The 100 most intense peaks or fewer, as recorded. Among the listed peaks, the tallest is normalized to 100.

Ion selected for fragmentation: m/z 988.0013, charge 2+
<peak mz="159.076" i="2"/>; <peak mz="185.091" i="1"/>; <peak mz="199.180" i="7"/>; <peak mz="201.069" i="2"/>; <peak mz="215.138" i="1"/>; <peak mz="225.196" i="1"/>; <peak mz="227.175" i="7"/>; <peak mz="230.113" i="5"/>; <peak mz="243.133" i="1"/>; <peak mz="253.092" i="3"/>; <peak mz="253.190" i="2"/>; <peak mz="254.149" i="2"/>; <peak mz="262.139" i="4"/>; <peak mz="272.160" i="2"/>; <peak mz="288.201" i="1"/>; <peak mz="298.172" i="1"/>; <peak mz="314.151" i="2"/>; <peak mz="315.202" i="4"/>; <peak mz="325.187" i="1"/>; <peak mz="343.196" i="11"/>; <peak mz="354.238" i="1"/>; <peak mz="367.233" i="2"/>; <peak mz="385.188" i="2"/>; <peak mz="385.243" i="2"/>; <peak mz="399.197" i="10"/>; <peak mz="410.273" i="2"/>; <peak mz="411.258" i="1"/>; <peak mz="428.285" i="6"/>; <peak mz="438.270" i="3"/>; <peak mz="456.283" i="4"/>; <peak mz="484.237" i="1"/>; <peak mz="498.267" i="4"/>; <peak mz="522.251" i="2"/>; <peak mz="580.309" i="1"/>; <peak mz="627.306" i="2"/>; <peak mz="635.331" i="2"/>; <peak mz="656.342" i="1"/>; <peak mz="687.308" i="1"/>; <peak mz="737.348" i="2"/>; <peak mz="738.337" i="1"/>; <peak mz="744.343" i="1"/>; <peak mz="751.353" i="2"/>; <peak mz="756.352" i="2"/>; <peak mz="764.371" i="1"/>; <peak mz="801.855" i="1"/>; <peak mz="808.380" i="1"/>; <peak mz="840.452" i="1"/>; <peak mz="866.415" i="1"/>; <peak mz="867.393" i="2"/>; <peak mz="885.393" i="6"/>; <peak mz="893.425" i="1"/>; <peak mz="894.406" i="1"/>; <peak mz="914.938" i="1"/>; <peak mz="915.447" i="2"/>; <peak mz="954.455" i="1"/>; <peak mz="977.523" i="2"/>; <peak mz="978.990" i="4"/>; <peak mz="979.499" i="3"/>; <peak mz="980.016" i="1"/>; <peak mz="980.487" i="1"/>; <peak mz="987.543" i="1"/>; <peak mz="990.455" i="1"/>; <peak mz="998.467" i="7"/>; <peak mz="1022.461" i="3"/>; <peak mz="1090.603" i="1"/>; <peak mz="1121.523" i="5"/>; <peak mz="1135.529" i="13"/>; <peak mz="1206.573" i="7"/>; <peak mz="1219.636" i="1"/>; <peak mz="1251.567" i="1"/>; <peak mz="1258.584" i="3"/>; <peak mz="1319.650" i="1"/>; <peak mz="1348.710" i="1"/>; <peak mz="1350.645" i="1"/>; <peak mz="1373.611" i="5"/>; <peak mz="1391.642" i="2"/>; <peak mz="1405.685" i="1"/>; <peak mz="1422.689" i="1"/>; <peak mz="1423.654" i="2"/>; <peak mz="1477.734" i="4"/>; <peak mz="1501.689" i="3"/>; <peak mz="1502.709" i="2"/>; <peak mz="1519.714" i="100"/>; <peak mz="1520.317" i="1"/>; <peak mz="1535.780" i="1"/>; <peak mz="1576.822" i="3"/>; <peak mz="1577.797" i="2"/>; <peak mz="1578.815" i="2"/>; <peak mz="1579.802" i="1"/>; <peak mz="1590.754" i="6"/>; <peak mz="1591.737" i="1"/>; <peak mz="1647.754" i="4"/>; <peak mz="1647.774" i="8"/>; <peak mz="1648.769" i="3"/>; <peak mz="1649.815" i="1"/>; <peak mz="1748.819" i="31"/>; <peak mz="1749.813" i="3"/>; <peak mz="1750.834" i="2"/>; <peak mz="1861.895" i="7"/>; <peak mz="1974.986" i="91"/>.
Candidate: ILTGAPCLAHLEEEVHDK (very strong, 99%)
Modified residues: none | Chemical formula: C86H139N23O28S | Calculated mass: 1973.9881 Da | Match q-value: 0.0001 | Protein's organism: Homo sapiens | Measured neutral mass: 1973.988 Da | Specificity: one end was not made by the enzyme | Residues whose order the peaks leave open: P6-C7
Identified fragments: TG internal = 159.076, a2 = 199.180, PC internal = 201.069, LT internal = 215.138, b2 = 227.175, TGA internal = 230.113, LE internal = 243.133, HD internal = 253.092, LTG-H2O internal = 254.149, y2 = 262.139, LTG internal = 272.160, PCL internal = 314.151, LTGA internal = 343.196, b4-H2O = 367.233, APCL internal = 385.188, b4 = 385.243, y3 = 399.197, a5 = 428.285, b5-H2O = 438.270, b5 = 456.283, y4 = 498.267, PCLAH internal = 522.251, y5 = 627.306, PCLAHL internal = 635.331, b7 = 656.342, y6-H2O = 738.337, y13-H2O²⁺ = 751.353, y6 = 756.352, b9 = 840.452, y7 = 885.393, b17²⁺ = 914.938, b10 = 977.523, precursor-H2O²⁺ = 978.990, precursor-H2O²⁺+i = 979.499, y8 = 998.467, b11 = 1090.603, y9 = 1135.529, y10 = 1206.573, b12 = 1219.636, y11 = 1319.650, b14 = 1477.734, y13-H2O = 1501.689, y13 = 1519.714, y14 = 1590.754, y15 = 1647.774, y15+i = 1648.769, y16 = 1748.819, y16+i = 1749.813, y17 = 1861.895, precursor = 1974.986

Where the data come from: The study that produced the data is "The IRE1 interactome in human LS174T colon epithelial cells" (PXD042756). Source organism: Homo sapiens. Sample details: strain: LS174T; material: colon epithelial cell line. Proteins were subjected to digestion with trypsin. Note that the instrument was Q Exactive. Where isotope peaks gave a fragment's charge, it was converted to its singly charged m/z.